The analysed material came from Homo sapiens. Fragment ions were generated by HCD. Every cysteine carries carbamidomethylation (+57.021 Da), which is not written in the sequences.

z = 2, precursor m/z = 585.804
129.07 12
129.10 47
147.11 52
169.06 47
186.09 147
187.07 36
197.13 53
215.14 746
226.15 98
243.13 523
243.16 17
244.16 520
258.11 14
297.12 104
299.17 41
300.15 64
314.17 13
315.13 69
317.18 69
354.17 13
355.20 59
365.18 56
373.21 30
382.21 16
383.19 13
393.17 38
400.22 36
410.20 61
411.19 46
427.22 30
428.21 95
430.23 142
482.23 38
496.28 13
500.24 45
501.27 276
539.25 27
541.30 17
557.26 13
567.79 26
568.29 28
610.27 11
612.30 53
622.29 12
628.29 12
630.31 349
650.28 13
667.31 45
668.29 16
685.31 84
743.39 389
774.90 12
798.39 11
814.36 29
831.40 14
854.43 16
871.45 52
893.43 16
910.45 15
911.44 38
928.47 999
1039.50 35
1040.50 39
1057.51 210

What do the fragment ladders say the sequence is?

With m/z 585.804 and charge 2+, the precursor has a neutral mass of 1169.593 Da.

Series: y; read from: C-terminus; start: water plus a proton (19.018):
y1 147.11: +128.09 = K
y2 244.16: +97.05 = P
y3 373.21: +129.05 = E
y4 430.23: +57.02 = G
y5 501.27: +71.04 = A
y6 630.31: +129.04 = E
y7 743.39: +113.08 = L/I
y8 871.45: +128.06 = Q
y9 928.47: +57.02 = G
y10 1057.51: +129.04 = E
Delta mass, final y ion to intact peptide (MH+): 113.09 = L/I

With a proton (1.007) as the starting point, the b ladder from the N-terminus reads:
b2 243.13: +242.12 = a gap, perhaps E + L/I, or K + N
b3 300.15: +57.02 = G
b4 428.21: +128.06 = Q
b5 541.30: +113.09 = L/I

The matching peptide is LEGQLEAGEPK; 1169.593 Da is its calculated mass. These steps cannot tell L from I.

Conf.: 99%
Labelled peaks:
ion	m/z
y1	147.11
y2	244.16
y3	373.21
y4	430.23
y5	501.27
y6	630.31
y7	743.39
y8	871.45
y9	928.47
y10	1057.51
b2	243.13
b3	300.15
b4	428.21
b5	541.30
y1-H2O	129.10
y2-H2O	226.15
y3-H2O	355.20
y6-H2O	612.30
y8-NH3	854.43
y8-H2O++	427.22
y9-NH3	911.44
y10-H2O	1039.50
b4-H2O	410.20
b4-NH3	411.19
a2	215.14
a4	400.22
int. AG	129.07
int. EG-H2O	169.06
int. GQ	186.09
int. EG	187.07
int. EAG	258.11
int. EGQ-H2O	297.12
int. GQL	299.17
int. LEA	314.17
int. EGQ	315.13
y10-H2O M+1	1040.50